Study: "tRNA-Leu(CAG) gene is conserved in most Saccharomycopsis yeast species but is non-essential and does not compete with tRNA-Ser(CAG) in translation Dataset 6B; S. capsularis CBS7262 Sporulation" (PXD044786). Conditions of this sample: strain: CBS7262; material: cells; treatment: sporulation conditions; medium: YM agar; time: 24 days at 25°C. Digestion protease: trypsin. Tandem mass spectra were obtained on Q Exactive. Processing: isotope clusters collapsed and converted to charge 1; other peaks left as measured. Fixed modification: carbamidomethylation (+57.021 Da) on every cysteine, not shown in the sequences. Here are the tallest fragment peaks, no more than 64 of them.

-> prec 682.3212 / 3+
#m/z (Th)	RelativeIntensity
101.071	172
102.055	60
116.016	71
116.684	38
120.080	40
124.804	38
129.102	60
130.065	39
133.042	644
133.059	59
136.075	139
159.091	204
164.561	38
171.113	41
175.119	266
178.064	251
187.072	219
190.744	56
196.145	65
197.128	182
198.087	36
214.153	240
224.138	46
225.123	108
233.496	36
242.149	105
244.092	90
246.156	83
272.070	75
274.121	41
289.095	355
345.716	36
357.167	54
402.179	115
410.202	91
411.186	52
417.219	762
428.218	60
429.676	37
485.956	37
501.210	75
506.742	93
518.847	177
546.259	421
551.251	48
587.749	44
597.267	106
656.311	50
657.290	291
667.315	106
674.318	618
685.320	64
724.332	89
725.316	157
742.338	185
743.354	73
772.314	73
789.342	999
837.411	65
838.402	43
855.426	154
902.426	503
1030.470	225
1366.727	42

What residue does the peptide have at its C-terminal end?
R (arginine).

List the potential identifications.
QLGEWAGLCQLDQEGNAR
Reliability: 99%

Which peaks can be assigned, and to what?
101.071: a1 | 102.055: imm(E) | 133.042: imm(C(cam)) | 159.091: imm(W) | 171.113: internal LG | 175.119: y1 | 187.072: internal GE | 214.153: a2 | 224.138: b2-H2O | 225.123: b2-NH3 | 242.149: b2 | 244.092: internal DQ | 246.156: y2 | 274.121: internal LC | 289.095: internal CQ | 402.179: internal LCQ | 410.202: b4-H2O | 411.186: b4-NH3 | 417.219: y4 | 428.218: b4 | 506.742: y9-H2O++ | 546.259: y5 | 597.267: b5-NH3 | 656.311: y6-H2O | 657.290: y6-NH3 | 667.315: b6-H2O | 674.318: y6 | 685.320: b6 | 724.332: b7-H2O | 725.316: b7-NH3 | 742.338: b7 | 772.314: y7-NH3 | 789.342: y7 | 837.411: b8-H2O | 838.402: b8-NH3 | 855.426: b8 | 902.426: y8 | 1030.470: y9

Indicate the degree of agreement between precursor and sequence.
The m/z calculates to 682.3217, so the error is -0.7 ppm.

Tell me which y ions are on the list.
y1, y2, y4, y5, y6, y7, y8 and y9.

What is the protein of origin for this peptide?
40S ribosomal protein S12 (DASC09_016530, A0AAV5QHS4, Saccharomycopsis crataegensis), residues 96 to 113.